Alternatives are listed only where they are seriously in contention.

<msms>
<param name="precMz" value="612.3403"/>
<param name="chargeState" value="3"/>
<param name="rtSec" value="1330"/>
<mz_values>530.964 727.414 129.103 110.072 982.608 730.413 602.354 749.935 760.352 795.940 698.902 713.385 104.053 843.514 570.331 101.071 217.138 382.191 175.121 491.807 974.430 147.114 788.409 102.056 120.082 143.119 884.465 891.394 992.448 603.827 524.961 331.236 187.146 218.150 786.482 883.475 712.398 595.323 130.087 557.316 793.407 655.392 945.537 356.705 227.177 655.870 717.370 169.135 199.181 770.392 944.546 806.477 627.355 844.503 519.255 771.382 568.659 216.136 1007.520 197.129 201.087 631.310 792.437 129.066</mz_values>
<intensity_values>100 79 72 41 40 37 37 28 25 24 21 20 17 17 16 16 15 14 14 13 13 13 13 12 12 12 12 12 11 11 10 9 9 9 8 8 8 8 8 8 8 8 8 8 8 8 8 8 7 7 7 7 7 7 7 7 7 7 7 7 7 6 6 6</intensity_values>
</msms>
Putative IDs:
1) MLHGSAVPVEAVLARER (confidence 90%)
PTMs: none
Calculated mass: 1833.9883 Da
Precursor error: +5.8 ppm
Backbone bonds with an ion: 8 of 16
Taxon: Acididesulfobacillus acetoxydans
Measured neutral mass: 1833.999 Da
Stretches of unproven order: A6-V7, V9-E16
Fragment ions: 102.056 is E immonium; 104.053 is M immonium; 110.072 is H immonium; 175.121 is y1+; 217.138 is a2+; 382.191 is b3+; 530.964 is y15+++; 568.659 is y16+++; 570.331 is y10++; 627.355 is y5-NH3+; 655.392 is y12++; 698.902 is y13++; 727.414 is y14++; 793.407 is b8+; 795.940 is y15++
Likely interfering peptide: SKQSEAEMTLQAAELAK, 3+, precursor 612.32. Ions: 147.114 is y1+; 216.136 is b2+; 218.150 is y2+; 331.236 is y3+; 602.354 is y6+; 631.310 is b6+; 730.413 is y7+; 760.352 is b7+; 891.394 is b8+; 944.546 is y9+

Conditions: Biological source: Acididesulfobacillus acetoxydans. The sample: strain: DSM 29876; material: cells; medium: anoxic basal medium with glycerol and yeast extract; time: mid-exponential phase; treatment: sulfate as electron acceptor (20 mM sulfate). The digesting enzyme was trypsin. Fragment spectra were generated by HCD and measured on Orbitrap Exploris 480.